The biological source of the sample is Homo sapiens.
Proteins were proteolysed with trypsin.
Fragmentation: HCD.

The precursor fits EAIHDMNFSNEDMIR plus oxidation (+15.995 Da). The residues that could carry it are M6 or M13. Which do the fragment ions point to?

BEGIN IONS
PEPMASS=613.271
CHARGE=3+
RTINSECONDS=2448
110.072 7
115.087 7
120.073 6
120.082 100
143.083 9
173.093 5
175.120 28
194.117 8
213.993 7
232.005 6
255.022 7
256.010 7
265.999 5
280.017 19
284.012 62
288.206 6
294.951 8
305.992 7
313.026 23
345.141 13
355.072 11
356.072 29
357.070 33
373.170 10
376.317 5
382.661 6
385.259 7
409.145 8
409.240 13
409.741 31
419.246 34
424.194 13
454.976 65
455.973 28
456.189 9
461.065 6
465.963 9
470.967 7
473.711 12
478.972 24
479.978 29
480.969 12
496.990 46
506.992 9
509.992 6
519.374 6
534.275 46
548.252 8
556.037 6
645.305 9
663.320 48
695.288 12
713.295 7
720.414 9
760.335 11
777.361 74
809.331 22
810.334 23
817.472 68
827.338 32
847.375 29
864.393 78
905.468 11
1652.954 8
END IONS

With the modification on M6 there is a fit to y5 at 663.320, y6 at 777.361 and y7 at 864.393; with it on M13 there is not. EAIHDM[Oxidation]NFSNEDMIR, modified at M6.

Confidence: confident, 99%
Fragment annotation: 120.082 imm. F | 864.393 y7 | 777.361 y6 | 663.320 y5 | 534.275 y4 | 419.246 y3 | 827.338 b7 | 847.375 y7-NH3 | 175.120 y1 | 809.331 b7-H2O | 695.288 b6-H2O | 760.335 y6-NH3 | 645.305 y5-H2O | 548.252 b5-H2O | 110.072 imm. H | 713.295 b6 | 288.206 y2 | 173.093 a2